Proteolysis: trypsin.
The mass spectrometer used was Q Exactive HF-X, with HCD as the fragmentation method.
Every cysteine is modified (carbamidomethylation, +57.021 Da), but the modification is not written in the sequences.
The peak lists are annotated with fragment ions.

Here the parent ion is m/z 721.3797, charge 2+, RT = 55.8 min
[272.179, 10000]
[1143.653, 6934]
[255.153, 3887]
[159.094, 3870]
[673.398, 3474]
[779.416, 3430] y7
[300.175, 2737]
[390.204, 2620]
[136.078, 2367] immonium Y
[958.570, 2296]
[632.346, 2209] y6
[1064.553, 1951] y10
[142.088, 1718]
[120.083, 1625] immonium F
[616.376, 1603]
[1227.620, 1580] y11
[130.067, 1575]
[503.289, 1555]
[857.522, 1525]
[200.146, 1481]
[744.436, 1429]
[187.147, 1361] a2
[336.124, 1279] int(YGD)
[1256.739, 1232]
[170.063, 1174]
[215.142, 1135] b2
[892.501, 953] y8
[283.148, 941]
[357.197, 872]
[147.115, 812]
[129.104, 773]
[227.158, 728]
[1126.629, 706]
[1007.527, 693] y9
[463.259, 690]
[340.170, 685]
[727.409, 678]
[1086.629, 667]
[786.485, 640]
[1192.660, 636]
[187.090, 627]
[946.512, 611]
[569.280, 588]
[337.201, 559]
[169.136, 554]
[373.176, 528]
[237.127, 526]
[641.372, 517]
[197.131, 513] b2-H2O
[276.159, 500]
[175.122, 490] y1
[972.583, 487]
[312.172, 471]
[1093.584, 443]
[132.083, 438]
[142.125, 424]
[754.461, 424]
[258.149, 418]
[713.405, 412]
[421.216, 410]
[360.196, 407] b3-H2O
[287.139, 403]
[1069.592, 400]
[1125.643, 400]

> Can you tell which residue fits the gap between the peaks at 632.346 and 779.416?
The observed gap, 147.070, agrees with the residue mass of phenylalanine (F), 147.068.

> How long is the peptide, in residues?
Number of residues: 13.

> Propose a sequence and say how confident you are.
LTYGDIFGSEALR
Posterior probability: 99%

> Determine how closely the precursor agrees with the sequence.
Theoretical m/z 721.3697; mass error +13.8 ppm.

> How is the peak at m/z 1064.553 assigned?
Ion y10 is the peak at m/z 1064.553: the last 10 residues (GDIFGSEALR), charge 1+.

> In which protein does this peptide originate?
Aminotransferase (BTBSAS_250014, A0A2X0S2I4, Brochothrix thermosphacta), residues 55 to 67 (other genes whose proteins hold it: 1).

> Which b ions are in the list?
b2.